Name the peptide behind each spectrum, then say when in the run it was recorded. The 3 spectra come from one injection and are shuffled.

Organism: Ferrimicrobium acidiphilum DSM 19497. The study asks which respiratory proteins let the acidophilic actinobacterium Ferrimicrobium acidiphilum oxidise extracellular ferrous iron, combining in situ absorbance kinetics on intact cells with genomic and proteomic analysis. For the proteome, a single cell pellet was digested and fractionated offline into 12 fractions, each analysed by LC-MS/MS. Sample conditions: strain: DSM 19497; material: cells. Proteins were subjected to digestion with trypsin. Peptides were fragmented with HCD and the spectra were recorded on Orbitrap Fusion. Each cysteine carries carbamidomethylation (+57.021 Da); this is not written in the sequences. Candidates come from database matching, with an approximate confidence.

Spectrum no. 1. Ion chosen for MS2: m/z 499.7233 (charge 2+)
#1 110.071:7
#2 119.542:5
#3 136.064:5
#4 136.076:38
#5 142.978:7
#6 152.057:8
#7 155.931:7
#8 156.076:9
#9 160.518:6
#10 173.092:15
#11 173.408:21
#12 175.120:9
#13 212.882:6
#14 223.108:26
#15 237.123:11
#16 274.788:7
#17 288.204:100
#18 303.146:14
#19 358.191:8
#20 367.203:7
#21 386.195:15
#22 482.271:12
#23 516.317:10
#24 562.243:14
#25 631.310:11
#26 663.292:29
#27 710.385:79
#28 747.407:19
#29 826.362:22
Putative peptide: ATYTMQFH, probability 0.99
Ion assignments: imm H (110.071), imm Y (136.076), y1 (156.076), b2 (173.092), y2 (303.146), y4 (562.243), y5 (663.292), y6 (826.362)
Elution time: 26.5 minutes

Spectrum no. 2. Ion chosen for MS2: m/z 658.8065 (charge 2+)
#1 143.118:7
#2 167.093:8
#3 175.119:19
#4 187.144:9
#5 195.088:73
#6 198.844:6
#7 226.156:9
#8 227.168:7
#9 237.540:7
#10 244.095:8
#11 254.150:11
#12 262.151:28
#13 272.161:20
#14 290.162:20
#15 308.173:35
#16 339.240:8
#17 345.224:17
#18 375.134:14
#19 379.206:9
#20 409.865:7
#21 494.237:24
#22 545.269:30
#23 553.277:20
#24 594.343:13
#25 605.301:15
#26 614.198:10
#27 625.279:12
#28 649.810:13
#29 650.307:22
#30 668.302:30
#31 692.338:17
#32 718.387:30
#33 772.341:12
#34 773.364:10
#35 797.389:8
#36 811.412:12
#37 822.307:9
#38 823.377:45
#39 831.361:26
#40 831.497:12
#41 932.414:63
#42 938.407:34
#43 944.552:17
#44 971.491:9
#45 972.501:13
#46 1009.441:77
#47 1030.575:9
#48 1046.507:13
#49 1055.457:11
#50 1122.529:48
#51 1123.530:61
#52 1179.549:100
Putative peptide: HGIADMFGPQ(deam)SR, probability 0.95
Ion assignments: a2 (167.093), y1 (175.119), b2 (195.088), y2 (262.151), b3-H2O (290.162), b3 (308.173), b4 (379.206), b5 (494.237), y5 (545.269), b6 (625.279), y6 (692.338), b7 (772.341), y7 (823.377), y8 (938.407), y9 (1009.441), b10 (1055.457), y10 (1122.529), y10 M+1 (1123.530), y11 (1179.549)
Elution time: 29.2 minutes

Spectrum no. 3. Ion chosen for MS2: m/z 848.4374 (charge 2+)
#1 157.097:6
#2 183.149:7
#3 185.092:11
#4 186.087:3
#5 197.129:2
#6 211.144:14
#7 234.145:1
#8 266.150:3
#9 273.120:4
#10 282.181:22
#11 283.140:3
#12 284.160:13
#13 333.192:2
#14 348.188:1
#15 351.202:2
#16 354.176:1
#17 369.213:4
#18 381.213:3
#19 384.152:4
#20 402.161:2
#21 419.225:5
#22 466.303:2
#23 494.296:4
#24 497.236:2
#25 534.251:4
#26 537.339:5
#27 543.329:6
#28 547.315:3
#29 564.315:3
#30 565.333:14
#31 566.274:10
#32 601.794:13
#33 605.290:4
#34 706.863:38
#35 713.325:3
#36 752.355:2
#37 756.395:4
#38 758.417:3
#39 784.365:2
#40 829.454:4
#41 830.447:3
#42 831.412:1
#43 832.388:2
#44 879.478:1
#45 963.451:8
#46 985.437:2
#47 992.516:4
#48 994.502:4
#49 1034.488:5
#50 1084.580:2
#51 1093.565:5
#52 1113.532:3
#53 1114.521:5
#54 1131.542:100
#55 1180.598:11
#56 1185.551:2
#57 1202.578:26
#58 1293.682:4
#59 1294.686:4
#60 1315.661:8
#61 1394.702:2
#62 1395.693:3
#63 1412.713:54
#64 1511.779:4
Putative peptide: SPVPLAPANPFADANSK, probability 0.99
Ion assignments: a2 (157.097), int. PL-CO (183.149), b2 (185.092), int. AN (186.087), int. PV (197.129), int. PL (211.144), y2 (234.145), b3-H2O (266.150), int. ANS (273.120), int. PLA (282.181), int. PAN (283.140), b3 (284.160), y3 (348.188), int. APAN (354.176), b4 (381.213), y4 (419.225), a5 (466.303), b5 (494.296), y5 (534.251), a6 (537.339), int. PLAPAN (564.315), b6 (565.333), y11++ (566.274), y12++ (601.794), y6 (605.290), y14++ (706.863), y7 (752.355), y15++ (756.395), b9-H2O (829.454), b9-NH3 (830.447), y8-NH3 (832.388), y9 (963.451), y10 (1034.488), y11-H2O (1113.532), y11-NH3 (1114.521), y11 (1131.542), y12-NH3 (1185.551), y12 (1202.578), y13 (1315.661), y14-H2O (1394.702), y14-NH3 (1395.693), y14 (1412.713), y15 (1511.779)
Elution time: 33.1 minutes